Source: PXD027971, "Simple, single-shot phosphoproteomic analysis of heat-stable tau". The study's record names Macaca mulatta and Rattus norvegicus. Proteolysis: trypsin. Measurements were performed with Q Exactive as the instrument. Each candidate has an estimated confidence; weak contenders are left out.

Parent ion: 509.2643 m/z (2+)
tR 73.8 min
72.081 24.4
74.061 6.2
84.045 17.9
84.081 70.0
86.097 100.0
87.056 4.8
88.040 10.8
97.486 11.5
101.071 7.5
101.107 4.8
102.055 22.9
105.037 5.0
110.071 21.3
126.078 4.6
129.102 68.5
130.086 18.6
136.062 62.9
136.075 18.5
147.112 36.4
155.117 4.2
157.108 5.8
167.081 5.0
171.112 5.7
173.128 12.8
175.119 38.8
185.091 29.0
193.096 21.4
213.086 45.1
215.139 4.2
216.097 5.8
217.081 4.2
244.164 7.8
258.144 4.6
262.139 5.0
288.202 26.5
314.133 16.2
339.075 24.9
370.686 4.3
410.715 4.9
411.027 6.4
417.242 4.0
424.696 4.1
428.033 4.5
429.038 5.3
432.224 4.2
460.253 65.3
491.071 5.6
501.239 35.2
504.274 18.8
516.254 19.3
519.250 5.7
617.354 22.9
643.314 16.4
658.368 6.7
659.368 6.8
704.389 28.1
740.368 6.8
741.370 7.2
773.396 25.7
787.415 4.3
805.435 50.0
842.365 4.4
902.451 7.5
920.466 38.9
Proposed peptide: PDTSLSELR [0.99]
Formula: C42H72N12O17
Monoisotopic mass: 1016.5138 Da
Error: +0.2 ppm
Neutral mass: 1016.514 Da
Peptide ends: one end was not made by the enzyme
What each peak is:
86.097,imm(L/I)
805.435,y7
213.086,b2
920.466,y8
175.119,y1
185.091,a2
704.389,y6
288.202,y2
617.354,y5
102.055,imm(E)
504.274,y4
84.045,imm(E-18)
314.133,b3
88.040,imm(D)
902.451,y8-18
74.061,imm(T)
157.108,y1-18
787.415,y7-18
417.242,y3